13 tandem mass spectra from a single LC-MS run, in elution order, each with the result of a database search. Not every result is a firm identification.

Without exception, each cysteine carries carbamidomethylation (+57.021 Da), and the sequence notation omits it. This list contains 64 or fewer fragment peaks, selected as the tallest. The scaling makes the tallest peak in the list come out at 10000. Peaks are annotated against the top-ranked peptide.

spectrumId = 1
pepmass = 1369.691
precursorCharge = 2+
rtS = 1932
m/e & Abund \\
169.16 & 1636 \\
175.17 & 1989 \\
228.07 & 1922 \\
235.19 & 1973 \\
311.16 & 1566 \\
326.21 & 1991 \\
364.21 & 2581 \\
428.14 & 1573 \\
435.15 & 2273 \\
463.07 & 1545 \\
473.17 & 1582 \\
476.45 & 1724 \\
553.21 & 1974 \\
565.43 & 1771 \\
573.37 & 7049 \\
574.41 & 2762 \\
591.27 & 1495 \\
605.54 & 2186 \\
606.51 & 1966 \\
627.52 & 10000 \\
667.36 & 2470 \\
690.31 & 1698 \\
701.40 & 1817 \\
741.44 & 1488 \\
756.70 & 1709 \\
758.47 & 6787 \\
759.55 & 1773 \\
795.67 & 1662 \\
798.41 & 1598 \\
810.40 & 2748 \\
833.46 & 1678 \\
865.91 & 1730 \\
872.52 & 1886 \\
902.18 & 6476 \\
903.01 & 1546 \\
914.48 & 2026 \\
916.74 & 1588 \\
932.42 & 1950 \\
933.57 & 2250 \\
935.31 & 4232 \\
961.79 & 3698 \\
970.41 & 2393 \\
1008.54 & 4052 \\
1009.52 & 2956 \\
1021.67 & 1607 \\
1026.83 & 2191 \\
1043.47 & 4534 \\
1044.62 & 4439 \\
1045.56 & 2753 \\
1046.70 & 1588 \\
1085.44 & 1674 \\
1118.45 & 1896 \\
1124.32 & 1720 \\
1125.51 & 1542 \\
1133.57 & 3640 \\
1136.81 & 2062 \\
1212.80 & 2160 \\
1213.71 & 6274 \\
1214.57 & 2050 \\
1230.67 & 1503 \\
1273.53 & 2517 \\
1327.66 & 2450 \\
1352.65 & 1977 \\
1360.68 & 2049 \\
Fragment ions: y1 175.17, b3 228.07, b5 473.17, y4 476.45, b6-NH3 553.21, y5 573.37, y5 M+1 574.41, y6 701.40, y7-NH3 741.44, y7 758.47, y7 M+1 759.55, b8 798.41, y17²⁺ 902.18, b9 935.31, y18²⁺ 970.41, y9 1008.54, y9 M+1 1009.52, y21²⁺ 1133.57, y10 1136.81, y11 1273.53
First choice: GVAMNPVEHPFGGGNHQHIGKPSTIR as its M+1 isotope [very high, 99%]
Backbone bonds with an ion: 12 of 25
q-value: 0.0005
From protein: Large ribosomal subunit protein uL2 (RPL8, P62917)
Organism: Homo sapiens

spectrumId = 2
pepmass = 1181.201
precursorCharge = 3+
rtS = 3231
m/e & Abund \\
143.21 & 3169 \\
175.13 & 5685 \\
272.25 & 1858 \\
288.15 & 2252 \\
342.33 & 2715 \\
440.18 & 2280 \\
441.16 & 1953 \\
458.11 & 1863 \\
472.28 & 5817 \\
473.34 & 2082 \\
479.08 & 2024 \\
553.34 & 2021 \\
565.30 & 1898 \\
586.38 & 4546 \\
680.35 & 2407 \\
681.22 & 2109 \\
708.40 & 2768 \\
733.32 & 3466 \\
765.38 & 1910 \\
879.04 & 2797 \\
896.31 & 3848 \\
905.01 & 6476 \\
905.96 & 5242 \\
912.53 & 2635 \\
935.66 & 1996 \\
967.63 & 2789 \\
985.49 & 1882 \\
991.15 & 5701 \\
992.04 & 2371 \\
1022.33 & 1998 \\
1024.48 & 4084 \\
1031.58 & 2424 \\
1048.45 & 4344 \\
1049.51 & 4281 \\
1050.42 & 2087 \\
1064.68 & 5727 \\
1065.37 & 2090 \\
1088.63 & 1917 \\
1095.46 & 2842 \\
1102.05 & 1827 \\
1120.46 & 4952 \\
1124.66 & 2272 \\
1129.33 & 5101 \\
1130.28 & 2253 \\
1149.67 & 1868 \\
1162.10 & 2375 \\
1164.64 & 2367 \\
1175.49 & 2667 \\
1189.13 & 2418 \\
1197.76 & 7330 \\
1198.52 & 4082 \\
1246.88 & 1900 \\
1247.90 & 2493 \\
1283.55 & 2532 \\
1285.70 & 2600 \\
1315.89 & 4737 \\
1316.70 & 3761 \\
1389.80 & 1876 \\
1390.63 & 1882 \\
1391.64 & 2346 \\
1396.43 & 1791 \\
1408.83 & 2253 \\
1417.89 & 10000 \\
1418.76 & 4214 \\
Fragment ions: a2 143.21, y1 175.13, b3 272.25, b5-H2O 440.18, b5 458.11, y4 472.28, y4 M+1 473.34, b6-H2O 553.34, y5 586.38, a7 680.35, b7 708.40, y6 733.32, b8 765.38, b9 912.53, b17²⁺ 935.66, y8 967.63, y19²⁺ 991.15, y9 1024.48, b10-H2O 1031.58, y20²⁺ 1064.68, y10 1095.46, y31³⁺ 1124.66, y21²⁺ 1129.33, y11-H2O 1164.64, prec-H2O³⁺ 1175.49, y22²⁺ 1197.76, y23²⁺ 1246.88, y12 1283.55, b12 1285.70, y24²⁺ 1315.89, y26-H2O²⁺ 1408.83, y26²⁺ 1417.89
First choice: GLTEGLHGFHVHEFGDNTAGCTSAGPHFNPLSR, carrying a sodium ion in place of a proton (+21.982 Da) at an undetermined site [high, 90%]
From protein: Superoxide dismutase [Cu-Zn] (SOD1, P00441)
Organism: Homo sapiens

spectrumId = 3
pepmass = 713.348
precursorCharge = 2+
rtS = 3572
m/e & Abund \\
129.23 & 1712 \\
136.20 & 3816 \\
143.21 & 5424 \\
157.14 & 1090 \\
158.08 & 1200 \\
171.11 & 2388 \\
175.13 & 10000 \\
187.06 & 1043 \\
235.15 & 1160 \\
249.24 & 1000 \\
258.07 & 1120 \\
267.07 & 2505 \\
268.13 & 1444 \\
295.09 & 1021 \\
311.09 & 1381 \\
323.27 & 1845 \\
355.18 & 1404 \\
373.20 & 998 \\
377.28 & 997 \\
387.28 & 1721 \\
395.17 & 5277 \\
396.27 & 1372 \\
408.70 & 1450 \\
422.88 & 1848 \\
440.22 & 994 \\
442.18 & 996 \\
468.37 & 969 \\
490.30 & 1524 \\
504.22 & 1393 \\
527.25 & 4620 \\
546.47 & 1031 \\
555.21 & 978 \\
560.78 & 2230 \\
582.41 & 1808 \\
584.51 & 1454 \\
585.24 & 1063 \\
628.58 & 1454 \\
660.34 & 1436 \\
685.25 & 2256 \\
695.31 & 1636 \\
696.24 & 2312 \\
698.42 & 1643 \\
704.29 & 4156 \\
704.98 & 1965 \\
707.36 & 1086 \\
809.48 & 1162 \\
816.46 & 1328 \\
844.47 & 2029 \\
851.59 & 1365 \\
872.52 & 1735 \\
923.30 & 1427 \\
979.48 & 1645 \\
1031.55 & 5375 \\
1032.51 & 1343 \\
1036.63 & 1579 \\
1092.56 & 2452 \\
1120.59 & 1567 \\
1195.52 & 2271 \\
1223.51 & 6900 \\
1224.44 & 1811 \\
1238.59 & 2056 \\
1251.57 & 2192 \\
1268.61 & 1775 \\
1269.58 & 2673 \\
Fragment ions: imm. Y 136.20, a2 143.21, y1-H2O 157.14, y1-NH3 158.08, b2 171.11, y1 175.13, b3 258.07, b4 395.17, b4 M+1 396.27, b8²⁺ 422.88, b5-H2O 490.30, y4 582.41, y10²⁺ 628.58, prec-H2O²⁺ 704.29, b7 707.36, b8 844.47, a9 979.48, y8 1031.55, y8 M+1 1032.51, a10 1092.56, b10 1120.59, y10-NH3 1238.59, b11 1251.57
First choice: GISDLAQHYLMR + a sodium ion in place of a proton (+21.982 Da) (site open) [high, 90%]
From protein: T-complex protein 1 subunit gamma (CCT3, P49368)
Organism: Homo sapiens

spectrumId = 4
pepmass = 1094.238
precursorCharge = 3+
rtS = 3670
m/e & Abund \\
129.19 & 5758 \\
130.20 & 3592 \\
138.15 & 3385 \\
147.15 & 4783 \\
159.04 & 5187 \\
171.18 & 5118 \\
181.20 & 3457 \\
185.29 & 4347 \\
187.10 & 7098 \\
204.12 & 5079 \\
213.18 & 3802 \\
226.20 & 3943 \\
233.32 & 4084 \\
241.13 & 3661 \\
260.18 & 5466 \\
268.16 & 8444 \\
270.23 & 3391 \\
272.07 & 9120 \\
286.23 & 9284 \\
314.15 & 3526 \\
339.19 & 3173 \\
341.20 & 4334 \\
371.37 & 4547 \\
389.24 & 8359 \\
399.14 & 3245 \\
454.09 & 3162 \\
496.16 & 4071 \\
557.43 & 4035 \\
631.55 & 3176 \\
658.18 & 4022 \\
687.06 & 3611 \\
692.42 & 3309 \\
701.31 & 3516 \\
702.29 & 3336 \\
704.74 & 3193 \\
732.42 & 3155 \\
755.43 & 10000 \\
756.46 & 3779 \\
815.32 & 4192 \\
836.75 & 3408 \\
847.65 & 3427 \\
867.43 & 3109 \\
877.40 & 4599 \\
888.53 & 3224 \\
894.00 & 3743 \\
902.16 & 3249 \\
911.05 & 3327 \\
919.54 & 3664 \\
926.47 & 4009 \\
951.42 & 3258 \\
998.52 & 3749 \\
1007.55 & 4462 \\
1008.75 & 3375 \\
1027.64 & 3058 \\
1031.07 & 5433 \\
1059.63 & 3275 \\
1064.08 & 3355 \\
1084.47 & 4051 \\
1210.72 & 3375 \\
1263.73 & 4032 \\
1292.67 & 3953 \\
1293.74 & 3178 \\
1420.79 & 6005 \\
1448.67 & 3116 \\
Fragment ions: y1 147.15, a2 159.04, b2 187.10, y2 260.18, b3-H2O 268.16, b3 286.23, y3 389.24, y7 755.43, y7 M+1 756.46, b8 867.43, y10 1084.47, y23²⁺ 1263.73, b12 1292.67, b12 M+1 1293.74, b14 1448.67
First choice: SVVLMSHLGRPDGVPM[+15.9949]PDKYSLEPVAVELK as its M+1 isotope [low, 40%]

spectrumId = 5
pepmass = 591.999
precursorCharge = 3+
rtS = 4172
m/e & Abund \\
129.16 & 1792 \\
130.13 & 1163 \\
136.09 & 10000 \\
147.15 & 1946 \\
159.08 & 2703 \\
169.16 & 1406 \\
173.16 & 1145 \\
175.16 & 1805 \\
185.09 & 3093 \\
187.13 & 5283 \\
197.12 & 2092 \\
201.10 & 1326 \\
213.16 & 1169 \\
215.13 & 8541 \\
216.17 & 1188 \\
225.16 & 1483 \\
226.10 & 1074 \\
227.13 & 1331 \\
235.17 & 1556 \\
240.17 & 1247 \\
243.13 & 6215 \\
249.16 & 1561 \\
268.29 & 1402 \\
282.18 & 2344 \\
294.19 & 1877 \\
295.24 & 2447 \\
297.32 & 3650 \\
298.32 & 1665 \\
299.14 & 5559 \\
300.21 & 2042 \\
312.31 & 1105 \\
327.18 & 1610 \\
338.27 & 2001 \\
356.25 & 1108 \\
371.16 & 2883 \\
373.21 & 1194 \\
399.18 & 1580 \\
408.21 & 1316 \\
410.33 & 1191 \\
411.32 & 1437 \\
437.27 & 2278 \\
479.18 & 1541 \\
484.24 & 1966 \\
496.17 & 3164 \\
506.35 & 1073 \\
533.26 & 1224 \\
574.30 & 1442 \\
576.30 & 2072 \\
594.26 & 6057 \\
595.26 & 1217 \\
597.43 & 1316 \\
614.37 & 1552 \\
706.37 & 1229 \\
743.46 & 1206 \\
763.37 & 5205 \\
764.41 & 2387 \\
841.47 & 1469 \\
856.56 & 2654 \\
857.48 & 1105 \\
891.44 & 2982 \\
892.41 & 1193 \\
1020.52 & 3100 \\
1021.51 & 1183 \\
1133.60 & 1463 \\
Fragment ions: y1 175.16, a2 215.13, b2-H2O 225.16, b2 243.13, y5²⁺ 297.32, b3 356.25, y3 399.18, b4-H2O or y8-H2O²⁺ 437.27, y4-NH3 479.18, y4 496.17, b9²⁺ 506.35, y5-NH3 576.30, y6 706.37, y7 763.37, y7 M+1 764.41, y8 891.44, y8 M+1 892.41, y9 1020.52, y9 M+1 1021.51, y10 1133.60
First choice: ELLVSVLEQGLPPSHR [very high, 99%]
Backbone bonds with an ion: 11 of 15
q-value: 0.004
From protein: Chaperone Ric-8A (RIC8A, Q9NPQ8)
Organism: Homo sapiens

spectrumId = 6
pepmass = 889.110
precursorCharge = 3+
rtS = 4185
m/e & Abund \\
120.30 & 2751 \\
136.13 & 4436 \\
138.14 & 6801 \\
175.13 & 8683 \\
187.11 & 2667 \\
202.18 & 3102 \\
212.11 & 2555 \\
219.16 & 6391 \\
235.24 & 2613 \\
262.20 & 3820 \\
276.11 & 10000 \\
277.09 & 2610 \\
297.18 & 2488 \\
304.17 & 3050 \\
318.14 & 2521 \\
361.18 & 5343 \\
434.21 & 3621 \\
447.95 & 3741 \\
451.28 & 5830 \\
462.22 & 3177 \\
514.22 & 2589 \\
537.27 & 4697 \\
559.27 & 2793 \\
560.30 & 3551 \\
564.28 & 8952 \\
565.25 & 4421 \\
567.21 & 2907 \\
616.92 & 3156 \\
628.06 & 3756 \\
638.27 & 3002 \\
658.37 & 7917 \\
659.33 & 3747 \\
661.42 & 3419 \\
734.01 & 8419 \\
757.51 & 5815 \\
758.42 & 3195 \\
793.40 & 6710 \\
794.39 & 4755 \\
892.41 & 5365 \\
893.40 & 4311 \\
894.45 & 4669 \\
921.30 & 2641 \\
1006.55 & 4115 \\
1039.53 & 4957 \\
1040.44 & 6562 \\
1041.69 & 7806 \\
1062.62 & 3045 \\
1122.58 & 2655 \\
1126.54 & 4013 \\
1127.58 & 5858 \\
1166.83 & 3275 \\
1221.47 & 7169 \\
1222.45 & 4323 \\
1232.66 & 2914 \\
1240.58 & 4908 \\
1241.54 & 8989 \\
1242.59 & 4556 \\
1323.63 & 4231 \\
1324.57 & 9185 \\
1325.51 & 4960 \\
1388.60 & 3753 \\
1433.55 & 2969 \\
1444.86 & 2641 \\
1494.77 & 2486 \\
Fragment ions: imm. Y 136.13, y1 175.13, b2 187.11, y8²⁺ 447.95, y5 559.27, b5-NH3 567.21, y12²⁺ 616.92, y6 658.37, y6 M+1 659.33, y7 757.51, y7 M+1 758.42, b16-H2O²⁺ 793.40, y8 894.45, y18²⁺ 921.30, y21²⁺ 1041.69, y10 1062.62, y23²⁺ 1166.83, b12 1221.47, b12 M+1 1222.45, y12 1232.66, y24²⁺ 1240.58, b14 1433.55, y14 1444.86
First choice: VSFSYAGLSGDDPDLGPAHVVTVIAR plus a sodium ion in place of a proton (+21.982 Da), site not determined [high, 90%]
From protein: Transmembrane protein 43 (TMEM43, Q9BTV4)
Organism: Homo sapiens

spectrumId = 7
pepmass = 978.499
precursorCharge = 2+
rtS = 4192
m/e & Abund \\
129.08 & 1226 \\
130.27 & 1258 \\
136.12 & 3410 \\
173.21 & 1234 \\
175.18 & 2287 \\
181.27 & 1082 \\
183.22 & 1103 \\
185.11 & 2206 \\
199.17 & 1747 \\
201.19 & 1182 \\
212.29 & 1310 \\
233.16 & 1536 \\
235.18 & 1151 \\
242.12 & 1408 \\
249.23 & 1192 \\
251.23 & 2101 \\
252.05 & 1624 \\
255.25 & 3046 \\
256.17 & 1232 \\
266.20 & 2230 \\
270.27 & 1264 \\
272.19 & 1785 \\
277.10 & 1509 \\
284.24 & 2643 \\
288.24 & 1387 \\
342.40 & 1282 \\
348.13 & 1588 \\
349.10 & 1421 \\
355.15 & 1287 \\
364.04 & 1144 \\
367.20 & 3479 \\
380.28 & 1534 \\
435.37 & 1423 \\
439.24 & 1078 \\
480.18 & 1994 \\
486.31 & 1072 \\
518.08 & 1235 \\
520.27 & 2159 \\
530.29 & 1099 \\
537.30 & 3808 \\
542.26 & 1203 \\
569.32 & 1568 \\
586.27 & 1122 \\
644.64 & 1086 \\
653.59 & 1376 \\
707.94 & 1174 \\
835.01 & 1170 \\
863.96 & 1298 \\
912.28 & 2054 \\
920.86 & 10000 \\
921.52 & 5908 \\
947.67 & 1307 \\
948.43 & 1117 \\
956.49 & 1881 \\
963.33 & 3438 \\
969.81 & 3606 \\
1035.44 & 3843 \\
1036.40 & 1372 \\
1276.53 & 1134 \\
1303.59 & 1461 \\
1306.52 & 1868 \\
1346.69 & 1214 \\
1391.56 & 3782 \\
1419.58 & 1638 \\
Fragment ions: none
First choice: unknown

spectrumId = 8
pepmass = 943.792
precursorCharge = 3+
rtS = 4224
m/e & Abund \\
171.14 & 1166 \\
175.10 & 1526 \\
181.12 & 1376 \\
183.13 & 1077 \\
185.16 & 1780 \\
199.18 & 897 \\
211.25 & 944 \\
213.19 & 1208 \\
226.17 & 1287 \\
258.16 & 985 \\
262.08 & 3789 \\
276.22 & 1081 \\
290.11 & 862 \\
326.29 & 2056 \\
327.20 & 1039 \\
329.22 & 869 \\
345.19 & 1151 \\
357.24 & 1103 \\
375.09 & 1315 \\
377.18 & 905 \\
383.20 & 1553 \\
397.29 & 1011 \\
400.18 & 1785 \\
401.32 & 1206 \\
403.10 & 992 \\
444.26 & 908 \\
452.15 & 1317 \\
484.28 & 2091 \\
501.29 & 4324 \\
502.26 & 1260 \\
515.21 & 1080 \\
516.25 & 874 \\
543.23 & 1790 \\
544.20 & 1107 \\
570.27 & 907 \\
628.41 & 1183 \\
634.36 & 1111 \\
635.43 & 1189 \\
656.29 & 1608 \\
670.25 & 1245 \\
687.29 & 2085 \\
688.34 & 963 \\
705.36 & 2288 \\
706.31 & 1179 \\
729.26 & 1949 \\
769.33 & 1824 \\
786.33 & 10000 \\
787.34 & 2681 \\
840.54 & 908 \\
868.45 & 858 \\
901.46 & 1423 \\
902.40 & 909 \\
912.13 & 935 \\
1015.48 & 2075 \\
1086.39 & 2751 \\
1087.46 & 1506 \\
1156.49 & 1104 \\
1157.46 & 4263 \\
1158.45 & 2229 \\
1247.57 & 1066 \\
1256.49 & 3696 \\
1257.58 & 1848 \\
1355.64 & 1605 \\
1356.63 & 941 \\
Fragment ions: y1 175.10, y2-H2O 258.16, b2 262.08, y2 276.22, b3 375.09, y4 501.29, y4 M+1 502.26, b5-H2O 515.21, b6 634.36, b7-H2O 687.29, b7-H2O M+1 688.34, b7 705.36, b7 M+1 706.31, y6 729.26, y7-NH3 769.33, y7 786.33, y7 M+1 787.34, y8 901.46, y8 M+1 902.40, y9 1015.48, y10 1086.39, y11 1157.46, y11 M+1 1158.45, b12 1247.57, y12 1256.49, y12 M+1 1257.58, y13 1355.64, y13 M+1 1356.63
First choice: NM[+15.9949]ITGTAPLDGCILVVAANDGPMPQTR as its M+1 isotope [high, 90%]
Backbone bonds with an ion: 16 of 26
From protein: Elongation factor Tu, mitochondrial (TUFM, P49411)
Organism: Homo sapiens

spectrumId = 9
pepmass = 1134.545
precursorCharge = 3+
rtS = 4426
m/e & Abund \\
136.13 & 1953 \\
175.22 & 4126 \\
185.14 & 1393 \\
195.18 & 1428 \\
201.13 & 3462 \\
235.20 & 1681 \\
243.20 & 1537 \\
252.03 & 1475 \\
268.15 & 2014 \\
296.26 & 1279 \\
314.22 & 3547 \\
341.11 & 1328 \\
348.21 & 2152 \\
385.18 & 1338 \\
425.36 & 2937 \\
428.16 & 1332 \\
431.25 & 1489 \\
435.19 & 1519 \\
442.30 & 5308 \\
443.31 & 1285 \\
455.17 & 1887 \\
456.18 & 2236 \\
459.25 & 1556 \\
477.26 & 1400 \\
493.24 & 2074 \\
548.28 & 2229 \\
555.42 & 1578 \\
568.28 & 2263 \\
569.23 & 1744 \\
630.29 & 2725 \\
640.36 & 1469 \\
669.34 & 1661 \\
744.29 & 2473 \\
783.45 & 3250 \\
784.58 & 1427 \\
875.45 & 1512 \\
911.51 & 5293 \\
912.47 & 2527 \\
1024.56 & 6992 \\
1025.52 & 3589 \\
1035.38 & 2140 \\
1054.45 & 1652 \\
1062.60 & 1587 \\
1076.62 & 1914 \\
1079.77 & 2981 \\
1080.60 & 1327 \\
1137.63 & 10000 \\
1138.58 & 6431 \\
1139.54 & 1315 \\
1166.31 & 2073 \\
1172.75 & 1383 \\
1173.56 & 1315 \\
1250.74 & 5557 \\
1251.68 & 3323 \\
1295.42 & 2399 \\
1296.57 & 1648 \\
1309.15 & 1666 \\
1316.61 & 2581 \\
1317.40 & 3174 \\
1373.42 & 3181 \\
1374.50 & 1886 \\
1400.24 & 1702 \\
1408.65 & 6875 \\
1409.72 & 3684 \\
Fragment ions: y1 175.22, b4-H2O 341.11, y4 442.30, y4 M+1 443.31, b5-H2O 455.17, b5-NH3 or y8²⁺ 456.18, y5 555.42, b6-H2O 568.28, b7-NH3 640.36, y6 669.34, y7 783.45, y7 M+1 784.58, y8 911.51, y9 1024.56, y9 M+1 1025.52, b19²⁺ 1076.62, y19²⁺ 1079.77, y10 1137.63, y10 M+1 1138.58, y20²⁺ 1172.75, y11 1250.74, y11 M+1 1251.68, y22²⁺ 1316.61, y23²⁺ 1373.42, y24²⁺ 1408.65
First choice: ETGANLAICQWGFDDEANHLLLQNNLPAVR with a sodium ion in place of a proton (+21.982 Da) (unlocalised) [low, 40%]

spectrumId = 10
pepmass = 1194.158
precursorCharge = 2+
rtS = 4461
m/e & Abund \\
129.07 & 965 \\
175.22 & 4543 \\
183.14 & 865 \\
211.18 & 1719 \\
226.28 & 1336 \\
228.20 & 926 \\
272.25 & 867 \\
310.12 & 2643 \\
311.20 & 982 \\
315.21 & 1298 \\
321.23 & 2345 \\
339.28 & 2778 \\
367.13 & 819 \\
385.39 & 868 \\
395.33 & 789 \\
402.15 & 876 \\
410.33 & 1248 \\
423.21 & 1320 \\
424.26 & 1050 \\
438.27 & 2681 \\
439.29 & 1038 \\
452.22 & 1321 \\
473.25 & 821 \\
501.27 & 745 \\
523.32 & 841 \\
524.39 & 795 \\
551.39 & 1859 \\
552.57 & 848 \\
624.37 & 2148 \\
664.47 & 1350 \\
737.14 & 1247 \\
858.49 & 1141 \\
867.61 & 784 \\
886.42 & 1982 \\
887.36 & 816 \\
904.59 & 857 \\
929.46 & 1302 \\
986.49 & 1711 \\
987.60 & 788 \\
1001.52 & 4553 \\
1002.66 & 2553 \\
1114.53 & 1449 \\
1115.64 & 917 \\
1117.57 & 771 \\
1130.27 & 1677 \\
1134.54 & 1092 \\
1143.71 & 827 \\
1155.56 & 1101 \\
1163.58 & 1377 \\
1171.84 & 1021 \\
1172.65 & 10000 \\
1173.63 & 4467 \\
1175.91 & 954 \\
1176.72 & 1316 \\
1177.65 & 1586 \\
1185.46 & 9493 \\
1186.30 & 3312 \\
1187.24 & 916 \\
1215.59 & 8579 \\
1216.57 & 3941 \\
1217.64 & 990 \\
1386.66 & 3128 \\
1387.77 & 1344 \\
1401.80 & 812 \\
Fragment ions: y1 175.22, b3-H2O 321.23, b3 339.28, y3 402.15, a4 410.33, b4 438.27, b4 M+1 439.29, y4 501.27, a5 523.32, b5 551.39, b5 M+1 552.57, b6 664.47, a8 858.49, b8 886.42, b8 M+1 887.36, y9 986.49, y9 M+1 987.60, b9 1001.52, b9 M+1 1002.66, y10 1115.64, y21²⁺ 1130.27, y11-NH3 1155.56, y11 1172.65, y11 M+1 1173.63, prec-H2O²⁺ 1185.46, b11 1215.59, b11 M+1 1216.57, y13 1386.66, y13 M+1 1387.77, b13 1401.80
First choice: KPLVIIAEDVDGEALSTLVLNR + a sodium ion in place of a proton (+21.982 Da) (site open) [high, 90%]
From protein: 60 kDa heat shock protein, mitochondrial (HSPD1, P10809)
Organism: Homo sapiens

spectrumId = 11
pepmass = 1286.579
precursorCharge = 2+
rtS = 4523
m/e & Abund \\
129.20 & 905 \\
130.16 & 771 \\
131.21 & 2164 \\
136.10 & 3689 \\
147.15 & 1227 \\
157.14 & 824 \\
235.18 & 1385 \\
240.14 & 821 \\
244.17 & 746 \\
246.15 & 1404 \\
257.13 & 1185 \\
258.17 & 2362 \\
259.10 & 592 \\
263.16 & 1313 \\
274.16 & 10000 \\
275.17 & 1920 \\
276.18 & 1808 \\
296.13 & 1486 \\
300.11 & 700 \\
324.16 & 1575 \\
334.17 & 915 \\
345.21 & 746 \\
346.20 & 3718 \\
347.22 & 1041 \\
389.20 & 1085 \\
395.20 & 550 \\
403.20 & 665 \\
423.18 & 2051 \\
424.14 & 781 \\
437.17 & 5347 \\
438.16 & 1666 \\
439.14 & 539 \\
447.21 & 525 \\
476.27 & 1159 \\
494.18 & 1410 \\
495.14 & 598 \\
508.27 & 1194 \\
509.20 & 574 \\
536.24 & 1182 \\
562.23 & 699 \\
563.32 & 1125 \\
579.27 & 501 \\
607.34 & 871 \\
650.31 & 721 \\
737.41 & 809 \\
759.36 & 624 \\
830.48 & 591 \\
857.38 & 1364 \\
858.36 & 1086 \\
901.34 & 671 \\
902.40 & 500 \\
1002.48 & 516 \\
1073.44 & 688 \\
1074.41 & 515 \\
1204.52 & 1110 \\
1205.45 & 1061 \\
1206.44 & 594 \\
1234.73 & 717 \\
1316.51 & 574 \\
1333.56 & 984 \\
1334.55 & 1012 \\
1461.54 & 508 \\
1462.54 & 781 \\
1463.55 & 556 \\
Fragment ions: none
First choice: no reliable match

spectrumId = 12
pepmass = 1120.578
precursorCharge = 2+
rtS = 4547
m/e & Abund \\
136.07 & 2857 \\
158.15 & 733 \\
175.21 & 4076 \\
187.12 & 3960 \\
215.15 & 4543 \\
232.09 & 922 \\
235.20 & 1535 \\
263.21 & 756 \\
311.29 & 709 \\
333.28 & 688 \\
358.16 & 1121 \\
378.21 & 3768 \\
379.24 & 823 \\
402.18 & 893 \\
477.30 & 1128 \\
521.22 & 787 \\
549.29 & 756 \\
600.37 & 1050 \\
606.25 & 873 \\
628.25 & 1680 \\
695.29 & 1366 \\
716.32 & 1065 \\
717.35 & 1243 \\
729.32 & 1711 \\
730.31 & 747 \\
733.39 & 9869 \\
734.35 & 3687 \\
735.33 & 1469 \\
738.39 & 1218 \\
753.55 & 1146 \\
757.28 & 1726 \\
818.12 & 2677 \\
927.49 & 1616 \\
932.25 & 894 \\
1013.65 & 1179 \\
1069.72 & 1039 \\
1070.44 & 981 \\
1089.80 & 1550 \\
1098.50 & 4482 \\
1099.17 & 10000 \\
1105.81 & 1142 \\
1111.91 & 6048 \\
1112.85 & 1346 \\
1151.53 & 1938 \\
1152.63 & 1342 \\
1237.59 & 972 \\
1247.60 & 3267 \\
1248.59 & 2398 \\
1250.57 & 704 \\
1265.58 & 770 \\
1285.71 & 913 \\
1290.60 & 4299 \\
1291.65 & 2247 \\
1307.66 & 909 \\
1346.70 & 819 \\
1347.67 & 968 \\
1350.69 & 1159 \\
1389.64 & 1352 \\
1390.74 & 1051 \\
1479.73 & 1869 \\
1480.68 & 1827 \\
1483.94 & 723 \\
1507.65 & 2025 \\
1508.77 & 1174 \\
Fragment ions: imm. Y 136.07, y1-NH3 158.15, y1 175.21, a2 187.12, b2 215.15, y2 232.09, b3 378.21, b3 M+1 379.24, y4 402.18, b4 477.30, y5 549.29, a5 600.37, b5 628.25, y7-NH3 716.32, a6 729.32, y7 733.39, y7 M+1 734.35, b6 757.28, a8 927.49, y17²⁺ 932.25, y18²⁺ 1013.65, prec-H2O²⁺ 1111.91, a11 1237.59, b11-H2O 1247.60, b11 1265.58, y12 1285.71, a12 1350.69, a13 1479.73, y14 1483.94, b13 1507.65, b13 M+1 1508.77
First choice: TLYVEEVVPNVIEPSFGLGR with a sodium ion in place of a proton (+21.982 Da); the site is not settled [high, 90%]
From protein: Glycine--tRNA ligase (GARS1, P41250)
Organism: Homo sapiens

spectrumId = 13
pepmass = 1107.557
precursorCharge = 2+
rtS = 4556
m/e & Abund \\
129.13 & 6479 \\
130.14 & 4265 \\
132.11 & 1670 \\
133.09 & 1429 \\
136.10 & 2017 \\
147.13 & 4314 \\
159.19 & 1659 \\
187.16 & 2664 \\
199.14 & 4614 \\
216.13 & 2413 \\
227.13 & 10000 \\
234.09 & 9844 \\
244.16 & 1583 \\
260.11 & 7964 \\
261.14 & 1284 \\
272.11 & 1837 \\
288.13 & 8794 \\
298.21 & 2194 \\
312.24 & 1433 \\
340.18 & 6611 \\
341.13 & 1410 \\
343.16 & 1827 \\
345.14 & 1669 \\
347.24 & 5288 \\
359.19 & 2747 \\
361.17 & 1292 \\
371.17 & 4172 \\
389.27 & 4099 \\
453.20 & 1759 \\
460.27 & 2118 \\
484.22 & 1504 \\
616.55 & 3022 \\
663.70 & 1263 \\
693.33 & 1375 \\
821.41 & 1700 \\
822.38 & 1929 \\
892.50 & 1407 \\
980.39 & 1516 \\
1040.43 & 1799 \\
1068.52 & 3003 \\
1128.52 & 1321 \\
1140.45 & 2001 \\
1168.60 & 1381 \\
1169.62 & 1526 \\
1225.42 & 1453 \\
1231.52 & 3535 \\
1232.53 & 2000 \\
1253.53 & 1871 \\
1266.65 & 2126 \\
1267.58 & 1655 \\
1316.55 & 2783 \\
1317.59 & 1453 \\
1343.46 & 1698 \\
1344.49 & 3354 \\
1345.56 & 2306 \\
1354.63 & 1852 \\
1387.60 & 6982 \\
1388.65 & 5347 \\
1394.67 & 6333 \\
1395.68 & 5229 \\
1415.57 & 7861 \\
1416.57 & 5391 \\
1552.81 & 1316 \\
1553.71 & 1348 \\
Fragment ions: y1-H2O 129.13, imm. Y 136.10, y1 147.13, imm. W 159.19, y2-H2O 216.13, y2 234.09, a2 260.11, b2 288.13, y3 347.24, a3 361.17, b3-H2O 371.17, b3 389.27, y4 460.27, b4-H2O 484.22, y7 821.41, y8 892.50, y10 1168.60, y12 1394.67, y12 M+1 1395.68, y14 1552.81, y14 M+1 1553.71
First choice: TWTLCGTPEYLAPEIILSK with a sodium ion in place of a proton (+21.982 Da); the site is not settled [high, 90%]

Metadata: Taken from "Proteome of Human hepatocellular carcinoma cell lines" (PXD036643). This sample is of Homo sapiens origin. The sample: run type: fraction series; strain: HCCLM3; material: cultured cells; health: hepatocellular carcinoma; medium: DMEM with 10% fetal bovine serum; extract: whole-cell lysate tryptic peptides, high-pH reversed-phase fractionated; fraction: 6. The sample was digested using trypsin. Instrument: Q Exactive HF; fragmentation: HCD. Fragment masses are of low resolution, good to about 0.5 m/z.